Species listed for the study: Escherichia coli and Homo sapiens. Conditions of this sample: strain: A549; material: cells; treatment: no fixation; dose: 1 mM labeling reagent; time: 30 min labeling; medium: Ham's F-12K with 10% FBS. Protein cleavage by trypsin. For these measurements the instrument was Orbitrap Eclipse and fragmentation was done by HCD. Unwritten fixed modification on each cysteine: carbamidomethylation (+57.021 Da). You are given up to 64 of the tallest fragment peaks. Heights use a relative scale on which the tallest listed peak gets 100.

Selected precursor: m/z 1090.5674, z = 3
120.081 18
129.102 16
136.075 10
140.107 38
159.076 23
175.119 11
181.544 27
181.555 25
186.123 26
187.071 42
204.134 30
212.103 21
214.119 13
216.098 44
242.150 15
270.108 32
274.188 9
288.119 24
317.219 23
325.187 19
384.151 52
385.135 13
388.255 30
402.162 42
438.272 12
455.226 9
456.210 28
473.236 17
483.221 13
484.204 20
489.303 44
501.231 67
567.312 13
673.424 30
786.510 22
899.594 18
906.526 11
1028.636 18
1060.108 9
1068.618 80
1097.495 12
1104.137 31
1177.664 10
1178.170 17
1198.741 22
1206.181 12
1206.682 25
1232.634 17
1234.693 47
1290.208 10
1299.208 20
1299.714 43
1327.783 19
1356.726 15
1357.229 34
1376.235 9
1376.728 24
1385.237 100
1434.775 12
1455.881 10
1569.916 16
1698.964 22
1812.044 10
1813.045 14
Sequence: DATNVGDEGGFAPNILENKEGLELLK(+56.03)TAIGK
P(correct): 0.90
Close rivals: none
Mods: propionylation on K26
Chemical formula: C143H233N37O50
Calculated monoisotopic mass: 3268.6827 Da
Error: -0.7 ppm
From protein: Alpha-enolase (ENO1, P06733)
Residues: 203-233
Protein's organism: Homo sapiens
Residues whose order the peaks leave open: D1-A2, P13-I15, G21-L22, G30-K31
Assignments: 120.08 is imm F, 129.10 is y1-H2O, 159.08 is a2, 186.12 is y2-H2O, 187.07 is b2, 204.13 is y2, 212.10 is int(PN), 214.12 is int(NV), 216.10 is int(TN), 242.15 is int(AIG), 270.11 is b3-H2O, 288.12 is b3, 317.22 is y3, 325.19 is int(PNI), 384.15 is b4-H2O, 385.14 is b4-NH3, 388.26 is y4, 402.16 is b4, 438.27 is int(PNIL), 473.24 is a5, 483.22 is b5-H2O, 484.20 is b5-NH3, 489.30 is y5, 501.23 is b5, 567.31 is int(PNILE), 673.42 is y6, 786.51 is y7, 899.59 is y8, 906.53 is y16 2+, 1028.64 is y9, 1060.11 is y19-NH3 2+, 1068.62 is y19 2+, 1104.14 is y20 2+, 1177.66 is y21 2+, 1178.17 is y21 2+ isotope, 1198.74 is y11, 1206.18 is y22 2+, 1206.68 is y22 2+ isotope, 1234.69 is y23 2+, 1290.21 is y24-H2O 2+, 1299.21 is y24 2+, 1299.71 is y24 2+ isotope, 1327.78 is y12, 1356.73 is y25 2+, 1357.23 is y25 2+ isotope, 1376.24 is y26-H2O 2+, 1376.73 is y26-NH3 2+, 1385.24 is y26 2+, 1434.78 is y27 2+, 1455.88 is y13, 1569.92 is y14, 1698.96 is y15, 1812.04 is y16, 1813.05 is y16 isotope